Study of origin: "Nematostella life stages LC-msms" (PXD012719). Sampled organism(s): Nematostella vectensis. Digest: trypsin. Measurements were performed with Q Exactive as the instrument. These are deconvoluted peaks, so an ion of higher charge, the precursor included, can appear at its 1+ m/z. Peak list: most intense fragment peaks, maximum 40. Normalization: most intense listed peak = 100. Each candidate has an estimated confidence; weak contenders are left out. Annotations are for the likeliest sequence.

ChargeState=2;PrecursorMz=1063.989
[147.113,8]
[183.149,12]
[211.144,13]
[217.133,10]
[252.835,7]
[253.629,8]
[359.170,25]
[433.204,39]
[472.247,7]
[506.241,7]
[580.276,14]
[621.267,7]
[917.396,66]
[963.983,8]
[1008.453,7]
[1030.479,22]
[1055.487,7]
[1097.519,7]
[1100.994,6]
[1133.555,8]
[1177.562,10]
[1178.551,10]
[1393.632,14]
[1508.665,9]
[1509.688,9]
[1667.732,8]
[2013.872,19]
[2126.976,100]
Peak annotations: 147.113 -> y1, 433.204 -> y4, 580.276 -> y5, 917.396 -> y8, 1030.479 -> y9, 1177.562 -> y10, 1393.632 -> y12, 1508.665 -> y13, 2013.872 -> y17, 211.144 -> b2, 472.247 -> b4, 183.149 -> a2, 1055.487 -> precursor-NH3++, 2126.976 -> precursor, 359.170 -> PFN internal, 506.241 -> PFNF internal, 621.267 -> PFNFD internal
Matches:
1. IPFNFDSEFISSYFGNDK (0.99)
PTMs: none | Chemical formula: C100H135N21O31 | Explained intensity: 81% | Backbone bonds with an ion: 11 of 17 | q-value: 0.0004 | From protein: EF-hand domain-containing protein (NEMVEDRAFT_v1g184535, A7S1I1) | Species: Nematostella vectensis | Measured neutral mass: 2125.963 Da